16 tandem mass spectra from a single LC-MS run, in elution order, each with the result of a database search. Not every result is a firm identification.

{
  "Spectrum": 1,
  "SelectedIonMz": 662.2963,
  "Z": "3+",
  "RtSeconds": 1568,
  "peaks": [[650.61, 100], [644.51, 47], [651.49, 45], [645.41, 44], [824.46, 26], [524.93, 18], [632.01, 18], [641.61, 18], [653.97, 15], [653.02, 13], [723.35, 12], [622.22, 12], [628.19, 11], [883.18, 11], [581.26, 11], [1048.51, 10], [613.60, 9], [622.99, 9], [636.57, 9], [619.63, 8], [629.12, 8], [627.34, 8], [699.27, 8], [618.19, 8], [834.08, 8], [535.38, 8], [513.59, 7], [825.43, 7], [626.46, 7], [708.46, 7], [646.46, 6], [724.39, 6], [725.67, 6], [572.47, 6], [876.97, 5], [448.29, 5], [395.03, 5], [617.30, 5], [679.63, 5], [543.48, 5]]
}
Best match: VSTKDSDEDALTTSSEN[Deamidated]GK (0.90)
Species: Butyrivibrio fibrisolvens
Peak annotations:
448.29  y4
524.93  b10^2+
535.38  y5
572.47  b11-H2O^2+
581.26  b11^2+
618.19  b6
622.22  y6
632.01  b12^2+
723.35  y7
724.39  y7 iso1
824.46  y8
825.43  y8 iso1
834.08  b16^2+
1048.51  b10

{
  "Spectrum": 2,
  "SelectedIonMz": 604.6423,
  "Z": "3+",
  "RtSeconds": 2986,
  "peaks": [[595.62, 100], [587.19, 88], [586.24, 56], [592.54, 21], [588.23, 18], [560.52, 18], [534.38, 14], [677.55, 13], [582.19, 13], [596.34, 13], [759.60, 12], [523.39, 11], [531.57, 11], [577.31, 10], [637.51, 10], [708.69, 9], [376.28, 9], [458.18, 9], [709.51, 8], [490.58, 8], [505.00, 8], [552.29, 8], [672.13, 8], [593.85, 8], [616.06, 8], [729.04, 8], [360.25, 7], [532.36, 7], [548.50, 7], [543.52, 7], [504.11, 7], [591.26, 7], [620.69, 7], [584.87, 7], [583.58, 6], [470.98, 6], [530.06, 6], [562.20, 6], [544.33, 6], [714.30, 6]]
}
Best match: KDLTPGLTNYANFSNR selected as M+1 (0.55)
Peak annotations:
376.28  y3
458.18  b4
470.98  b9^2+
523.39  y4
552.29  b10^2+
637.51  y5
677.55  y12^2+

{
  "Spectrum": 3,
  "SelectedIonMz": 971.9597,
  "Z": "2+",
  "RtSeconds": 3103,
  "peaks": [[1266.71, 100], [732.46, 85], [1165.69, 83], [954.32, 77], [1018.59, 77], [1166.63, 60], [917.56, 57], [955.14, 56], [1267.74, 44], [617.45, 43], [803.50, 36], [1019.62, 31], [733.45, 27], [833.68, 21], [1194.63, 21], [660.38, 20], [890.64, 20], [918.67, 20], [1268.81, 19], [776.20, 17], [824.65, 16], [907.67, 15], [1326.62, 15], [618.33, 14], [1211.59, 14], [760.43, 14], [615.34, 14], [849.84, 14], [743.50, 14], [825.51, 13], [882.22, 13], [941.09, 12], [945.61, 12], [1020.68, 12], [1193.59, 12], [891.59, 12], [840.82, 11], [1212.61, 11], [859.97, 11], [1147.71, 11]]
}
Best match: YNN[Deamidated]GNLTFTNAN[Deamidated]GTNVVK (0.70); else YNNGN[Deamidated]LTFTNAN[Deamidated]GTNVVK (0.15); else YN[Deamidated]NGNLTFTNAN[Deamidated]GTNVVK (0.05)
Species: Butyrivibrio fibrisolvens
Peak annotations under the best match:
617.45  y6
618.33  y6 iso1
660.38  b6-NH3
732.46  y7
733.45  y7 iso1
760.43  b7-H2O
776.20  y15^2+
803.50  y8
824.65  y16-H2O^2+
833.68  y16^2+
890.64  y17^2+
917.56  y9
918.67  y9 iso1
1018.59  y10
1019.62  y10 iso1
1165.69  y11
1166.63  y11 iso1
1193.59  b11-H2O
1194.63  b11-NH3
1211.59  b11
1212.61  b11 iso1
1266.71  y12
1267.74  y12 iso1
1326.62  b12

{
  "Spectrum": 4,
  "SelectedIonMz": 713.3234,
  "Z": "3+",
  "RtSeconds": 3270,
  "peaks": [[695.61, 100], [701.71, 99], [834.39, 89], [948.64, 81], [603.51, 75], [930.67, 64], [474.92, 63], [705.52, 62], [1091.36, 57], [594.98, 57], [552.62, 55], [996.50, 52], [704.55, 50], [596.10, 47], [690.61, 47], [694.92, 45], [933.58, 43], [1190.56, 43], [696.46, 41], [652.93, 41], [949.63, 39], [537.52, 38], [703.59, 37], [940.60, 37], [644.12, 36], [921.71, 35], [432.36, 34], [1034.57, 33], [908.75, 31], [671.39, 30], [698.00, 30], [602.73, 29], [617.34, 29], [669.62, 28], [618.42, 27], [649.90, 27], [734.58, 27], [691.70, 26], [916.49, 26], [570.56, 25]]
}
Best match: YDNDYYVTGVNESN[Deamidated]ATALK (0.65); else YDNDYYVTGVN[Deamidated]ESNATALK (0.30)
Species: Butyrivibrio fibrisolvens
Peak annotations under the best match:
432.36  y4
474.92  y9^2+
537.52  b9-H2O^2+
603.51  y12^2+
652.93  y13^2+ or b11^2+
671.39  b5
705.52  y7
734.58  y14^2+
834.39  b6 or y8
916.49  b7-NH3
930.67  y17^2+
933.58  b7
948.64  y9
949.63  y9 iso1
996.50  b18^2+
1034.57  b8
1190.56  b10

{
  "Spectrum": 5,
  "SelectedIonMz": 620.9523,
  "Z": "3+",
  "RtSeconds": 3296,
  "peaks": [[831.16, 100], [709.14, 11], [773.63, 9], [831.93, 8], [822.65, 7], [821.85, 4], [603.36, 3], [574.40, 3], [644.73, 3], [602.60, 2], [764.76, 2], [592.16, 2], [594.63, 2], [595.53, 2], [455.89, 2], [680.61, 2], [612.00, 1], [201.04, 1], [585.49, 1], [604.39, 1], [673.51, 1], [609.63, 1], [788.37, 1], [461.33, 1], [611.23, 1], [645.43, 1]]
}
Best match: SLDEGASVEYDVIQGEK with a sodium ion in place of a proton (+21.982 Da) (unlocalised) (0.90)
Species: Butyrivibrio fibrisolvens
Peak annotations:
574.40  y5
709.14  y13^2+
773.63  y14^2+
821.85  y15-H2O^2+
831.16  y15^2+

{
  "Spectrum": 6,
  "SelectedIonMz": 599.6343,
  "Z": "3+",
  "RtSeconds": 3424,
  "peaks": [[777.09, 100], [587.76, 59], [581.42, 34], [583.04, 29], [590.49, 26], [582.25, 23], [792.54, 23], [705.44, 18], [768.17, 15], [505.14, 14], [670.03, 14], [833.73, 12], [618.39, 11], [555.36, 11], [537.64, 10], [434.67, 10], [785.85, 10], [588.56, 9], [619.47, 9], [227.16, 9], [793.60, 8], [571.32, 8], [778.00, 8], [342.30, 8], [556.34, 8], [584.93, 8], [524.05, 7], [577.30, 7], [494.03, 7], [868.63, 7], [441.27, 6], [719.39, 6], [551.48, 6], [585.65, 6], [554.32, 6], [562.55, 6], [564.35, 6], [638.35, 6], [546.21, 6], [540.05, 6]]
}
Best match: IIDVTNN[Deamidated]GTYSLTDAAK (0.90)
Species: Butyrivibrio fibrisolvens
Peak annotations:
227.16  b2
342.30  b3
434.67  y8^2+
441.27  b4
571.32  y11^2+
581.42  b11-H2O^2+
590.49  b11^2+
618.39  y6
670.03  y13-H2O^2+
705.44  y7
719.39  y14-H2O^2+
777.09  y15-H2O^2+
785.85  y15^2+

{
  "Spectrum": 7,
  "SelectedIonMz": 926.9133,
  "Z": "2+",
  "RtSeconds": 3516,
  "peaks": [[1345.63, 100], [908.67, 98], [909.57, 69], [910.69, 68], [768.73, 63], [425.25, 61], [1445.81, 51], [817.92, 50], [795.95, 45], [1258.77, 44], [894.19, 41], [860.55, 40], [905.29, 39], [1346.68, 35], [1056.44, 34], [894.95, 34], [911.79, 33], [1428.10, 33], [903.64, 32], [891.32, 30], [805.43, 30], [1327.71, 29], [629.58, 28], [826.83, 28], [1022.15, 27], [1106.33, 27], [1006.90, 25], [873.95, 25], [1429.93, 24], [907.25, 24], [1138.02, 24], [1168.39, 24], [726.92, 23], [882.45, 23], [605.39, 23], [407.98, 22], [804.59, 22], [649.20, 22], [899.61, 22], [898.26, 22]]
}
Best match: MIYVSDM[Oxidation]DIDEVSYR selected as M+1 (0.99)
Species: Butyrivibrio fibrisolvens
Peak annotations:
425.25  y3
768.73  y6
804.59  y13^2+
1258.77  y10
1327.71  y11-H2O
1345.63  y11
1346.68  y11 iso1

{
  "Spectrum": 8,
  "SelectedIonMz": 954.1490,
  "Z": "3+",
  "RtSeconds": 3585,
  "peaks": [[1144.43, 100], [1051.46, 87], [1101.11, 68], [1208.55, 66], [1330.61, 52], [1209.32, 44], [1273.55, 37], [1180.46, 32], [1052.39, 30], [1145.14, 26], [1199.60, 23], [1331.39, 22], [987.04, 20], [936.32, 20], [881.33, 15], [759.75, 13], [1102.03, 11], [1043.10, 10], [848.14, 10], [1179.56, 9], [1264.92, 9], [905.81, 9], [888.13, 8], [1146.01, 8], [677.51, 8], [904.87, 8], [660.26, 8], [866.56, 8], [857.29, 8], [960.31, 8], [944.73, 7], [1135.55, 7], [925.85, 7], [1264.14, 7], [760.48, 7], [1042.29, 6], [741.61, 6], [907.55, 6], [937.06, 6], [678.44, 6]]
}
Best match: SLDEGASVEYDVIQ[Deamidated]GEKGPQAVNVNKL (0.40); else SLDEGASVEYDVIQGEKGPQ[Deamidated]AVNVNKL (0.20); else SLDEGASVEYDVIQGEKGPQAVN[Deamidated]VNKL (0.15); else SLDEGASVEYDVIQGEKGPQAVNVN[Deamidated]KL (0.15)
Species: Butyrivibrio fibrisolvens
Peak annotations under the best match:
660.26  b7
677.51  y13^2+
848.14  y16^2+
905.81  y17^2+
987.04  y18^2+
1051.46  b10 or y19^2+
1101.11  y20^2+
1135.55  y21-H2O^2+
1144.43  y21^2+
1180.46  y22^2+
1199.60  y23-H2O^2+
1208.55  y23^2+
1264.14  y24-H2O^2+
1273.55  y24^2+
1330.61  y25^2+

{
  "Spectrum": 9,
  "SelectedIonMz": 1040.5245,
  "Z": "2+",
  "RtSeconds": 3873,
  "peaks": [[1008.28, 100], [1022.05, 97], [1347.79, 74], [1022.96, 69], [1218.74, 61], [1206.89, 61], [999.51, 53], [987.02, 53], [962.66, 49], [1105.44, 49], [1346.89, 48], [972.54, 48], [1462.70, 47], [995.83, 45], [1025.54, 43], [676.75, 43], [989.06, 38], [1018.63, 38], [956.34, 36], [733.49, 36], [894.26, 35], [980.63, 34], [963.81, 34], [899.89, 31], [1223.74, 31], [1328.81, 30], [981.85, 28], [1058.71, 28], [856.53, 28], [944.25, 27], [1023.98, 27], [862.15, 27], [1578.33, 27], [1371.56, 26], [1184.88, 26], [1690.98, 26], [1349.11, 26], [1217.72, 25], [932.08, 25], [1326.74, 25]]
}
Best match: no peptide assigned

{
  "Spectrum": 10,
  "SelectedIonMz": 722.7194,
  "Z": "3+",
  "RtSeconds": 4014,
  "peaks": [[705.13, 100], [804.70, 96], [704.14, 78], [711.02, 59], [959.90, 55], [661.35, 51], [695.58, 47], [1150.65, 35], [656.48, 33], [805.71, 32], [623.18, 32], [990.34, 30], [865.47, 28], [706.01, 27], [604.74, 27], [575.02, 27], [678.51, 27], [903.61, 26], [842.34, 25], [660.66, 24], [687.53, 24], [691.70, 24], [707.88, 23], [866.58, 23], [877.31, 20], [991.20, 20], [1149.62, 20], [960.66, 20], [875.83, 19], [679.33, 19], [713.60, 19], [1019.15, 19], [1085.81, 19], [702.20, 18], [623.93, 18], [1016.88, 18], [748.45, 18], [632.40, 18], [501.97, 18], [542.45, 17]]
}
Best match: GQLHLNDEIEIVGIKEETK selected as M+1 (0.75)
Peak annotations:
501.97  b9-H2O^2+ or y13^3+
804.70  y7
805.71  y7 iso1
865.47  y15^2+
903.61  y8
959.90  b17^2+
1149.62  b10

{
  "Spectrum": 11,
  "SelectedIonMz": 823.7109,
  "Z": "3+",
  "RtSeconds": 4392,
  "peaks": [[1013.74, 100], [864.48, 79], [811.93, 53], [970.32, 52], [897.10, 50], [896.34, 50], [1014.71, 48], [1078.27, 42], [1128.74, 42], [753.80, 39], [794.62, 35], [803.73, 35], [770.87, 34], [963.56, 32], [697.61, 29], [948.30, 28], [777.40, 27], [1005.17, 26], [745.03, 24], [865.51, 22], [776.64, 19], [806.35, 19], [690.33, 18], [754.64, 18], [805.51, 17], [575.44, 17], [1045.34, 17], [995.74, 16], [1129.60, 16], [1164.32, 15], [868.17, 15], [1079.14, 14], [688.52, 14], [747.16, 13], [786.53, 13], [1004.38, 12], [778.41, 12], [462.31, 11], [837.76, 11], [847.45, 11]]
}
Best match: AAATESFGYNTEEIVSSDIVGMR and a sodium ion in place of a proton (+21.982 Da), position not fixed by the fragments (0.90)
Species: Butyrivibrio fibrisolvens
Peak annotations:
462.31  y4
575.44  y5
688.52  b13-H2O^2+
690.33  y6
697.61  b13^2+
745.03  b14-H2O^2+
753.80  b14^2+
777.40  y7
778.41  y7 iso1
786.53  y14^2+
794.62  b15-H2O^2+
803.73  b15^2+
864.48  y8
865.51  y8 iso1
868.17  y15^2+
896.34  y16^2+
948.30  b18^2+
963.56  y9
970.32  y17^2+
995.74  b19-H2O^2+
1013.74  y18^2+
1078.27  y19^2+
1128.74  y20^2+
1164.32  y21^2+

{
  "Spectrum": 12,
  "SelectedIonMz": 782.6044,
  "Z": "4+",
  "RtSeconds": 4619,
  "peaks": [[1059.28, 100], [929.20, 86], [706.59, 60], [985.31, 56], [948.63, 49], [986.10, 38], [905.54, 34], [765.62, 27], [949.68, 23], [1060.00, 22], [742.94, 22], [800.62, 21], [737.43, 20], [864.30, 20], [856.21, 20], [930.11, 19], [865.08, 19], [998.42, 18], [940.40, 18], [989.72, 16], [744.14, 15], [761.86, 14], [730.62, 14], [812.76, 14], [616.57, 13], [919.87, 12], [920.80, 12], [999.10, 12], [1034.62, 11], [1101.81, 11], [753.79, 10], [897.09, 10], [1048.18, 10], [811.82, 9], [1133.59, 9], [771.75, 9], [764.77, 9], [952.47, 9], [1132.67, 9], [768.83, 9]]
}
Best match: VADDLYEVQVVSWYDNENSYTSQM[Oxidation]VR selected as M+1 (0.55); else VADDLYEVQ[Deamidated]VVSWYDNENSYTSQM[Oxidation]VR (0.15); else VADDLYEVQVVSWYDN[Deamidated]ENSYTSQM[Oxidation]VR (0.05)
Peak annotations under the best match:
737.43  y6
811.82  y13^2+
948.63  y15^2+
1132.67  b10

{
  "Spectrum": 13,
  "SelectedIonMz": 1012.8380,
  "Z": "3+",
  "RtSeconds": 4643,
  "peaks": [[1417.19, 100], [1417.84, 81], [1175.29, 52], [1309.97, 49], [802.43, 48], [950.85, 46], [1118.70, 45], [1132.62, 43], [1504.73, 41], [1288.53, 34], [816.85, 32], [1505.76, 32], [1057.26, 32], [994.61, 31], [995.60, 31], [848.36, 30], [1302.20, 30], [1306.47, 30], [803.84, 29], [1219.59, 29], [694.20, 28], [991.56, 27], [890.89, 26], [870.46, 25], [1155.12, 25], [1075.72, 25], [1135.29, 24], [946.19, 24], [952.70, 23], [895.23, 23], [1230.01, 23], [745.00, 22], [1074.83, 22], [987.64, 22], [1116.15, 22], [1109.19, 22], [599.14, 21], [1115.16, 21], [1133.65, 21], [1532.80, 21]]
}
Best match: VATDETASITEGMVVN[Deamidated]GDIQTTGSLDLIGK (0.85)
Species: Butyrivibrio fibrisolvens
Peak annotations:
599.14  b6-H2O
802.43  y8
816.85  y16^2+
870.46  b9-H2O
987.64  y10-NH3
1074.83  y21^2+
1109.19  b22-H2O^2+
1132.62  y11
1133.65  y11 iso1
1175.29  y23^2+
1288.53  b13-H2O
1306.47  b13
1417.19  b28^2+
1417.84  y14
1504.73  b15
1505.76  b15 iso1
1532.80  y15

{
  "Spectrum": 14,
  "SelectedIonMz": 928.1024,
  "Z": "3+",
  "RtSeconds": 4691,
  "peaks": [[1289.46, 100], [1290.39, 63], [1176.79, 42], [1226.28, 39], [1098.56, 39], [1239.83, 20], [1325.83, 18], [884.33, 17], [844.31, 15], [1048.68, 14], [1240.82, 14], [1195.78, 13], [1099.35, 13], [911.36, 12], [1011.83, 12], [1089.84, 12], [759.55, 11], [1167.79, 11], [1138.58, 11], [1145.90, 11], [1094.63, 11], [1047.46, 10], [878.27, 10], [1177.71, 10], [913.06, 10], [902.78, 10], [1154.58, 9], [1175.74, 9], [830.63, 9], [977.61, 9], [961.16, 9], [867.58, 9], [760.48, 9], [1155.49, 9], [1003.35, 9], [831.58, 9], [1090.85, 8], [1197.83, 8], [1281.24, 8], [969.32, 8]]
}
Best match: LIMNSDAVSYYATFDNYQVGVVQAN (0.60)
Peak annotations:
844.31  b8
977.61  y9
1094.63  b10
1098.56  b19^2+
1176.79  b21^2+
1226.28  b22^2+
1281.24  b23-H2O^2+
1325.83  b24^2+

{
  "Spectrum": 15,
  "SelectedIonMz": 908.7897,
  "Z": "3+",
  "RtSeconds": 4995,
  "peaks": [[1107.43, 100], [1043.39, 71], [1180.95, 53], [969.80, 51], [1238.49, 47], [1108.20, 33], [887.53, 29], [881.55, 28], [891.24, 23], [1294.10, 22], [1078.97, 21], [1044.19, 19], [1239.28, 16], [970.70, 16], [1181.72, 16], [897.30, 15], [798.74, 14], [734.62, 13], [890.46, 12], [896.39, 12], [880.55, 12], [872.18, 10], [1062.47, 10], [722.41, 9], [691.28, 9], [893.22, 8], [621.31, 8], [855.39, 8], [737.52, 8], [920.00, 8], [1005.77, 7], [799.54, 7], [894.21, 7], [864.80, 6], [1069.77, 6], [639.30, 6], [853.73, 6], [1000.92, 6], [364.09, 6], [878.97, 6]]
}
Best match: M[Oxidation]TDFGAFVELESGIDALLHVSQISK selected as M+1 (0.75); else M[Oxidation]TDFGAFVELESGIDALLHVSQ[Deamidated]ISK (0.05)
Species: Butyrivibrio fibrisolvens
Peak annotations under the best match:
364.09  b3
621.31  b6-H2O
639.30  b6
691.28  y13^2+
734.62  y14^2+
798.74  y15^2+ or y7
855.39  y16^2+
920.00  y17^2+
969.80  y18^2+
1043.39  y19^2+
1069.77  y20-H2O^2+
1078.97  y20^2+
1107.43  y21^2+
1180.95  y22^2+
1238.49  y23^2+ or b11-H2O

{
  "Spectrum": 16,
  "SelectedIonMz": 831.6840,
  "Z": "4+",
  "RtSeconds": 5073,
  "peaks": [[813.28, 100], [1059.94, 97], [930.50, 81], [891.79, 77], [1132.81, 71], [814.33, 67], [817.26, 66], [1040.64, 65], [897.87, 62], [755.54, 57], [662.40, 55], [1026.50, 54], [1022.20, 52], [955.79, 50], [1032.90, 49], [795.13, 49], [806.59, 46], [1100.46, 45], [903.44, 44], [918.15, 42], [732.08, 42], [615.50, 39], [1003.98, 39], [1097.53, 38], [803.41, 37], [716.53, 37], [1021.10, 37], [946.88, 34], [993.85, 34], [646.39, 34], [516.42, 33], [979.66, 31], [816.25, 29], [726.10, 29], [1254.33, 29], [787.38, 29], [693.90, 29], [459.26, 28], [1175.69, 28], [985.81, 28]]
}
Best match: VQVGEVEHPM[Oxidation]VEGHFIQFIALETTVGAQIK selected as M+1 (0.75); else VQ[Deamidated]VGEVEHPM[Oxidation]VEGHFIQFIALETTVGAQIK (0.10)
Species: Butyrivibrio fibrisolvens
Peak annotations under the best match:
459.26  y4
516.42  y5
615.50  y6
716.53  y7
726.10  b19-H2O^3+ or b19-NH3^3+
732.08  b19^3+
787.38  b21-H2O^3+
816.25  y22^3+ or y15^2+
903.44  b16^2+
955.79  b26^3+
1022.20  b28^3+
1032.90  y28^3+
1040.64  b18^2+
1059.94  y10 or b29^3+
1097.53  b19^2+
1132.81  b20^2+

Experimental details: Seven gut bacterial species were grown in YCFA medium with wheat straw fiber or fructose as single cultures, pairwise cultures and four-member consortia to test how community partners reshape each species' proteome. Cell pellets and culture supernatants were profiled by GeLC-MS/MS or fractionated shotgun proteomics. Proteolysis: trypsin. Fragmentation method: CID. Expect fragment mass errors of up to 0.5 m/z.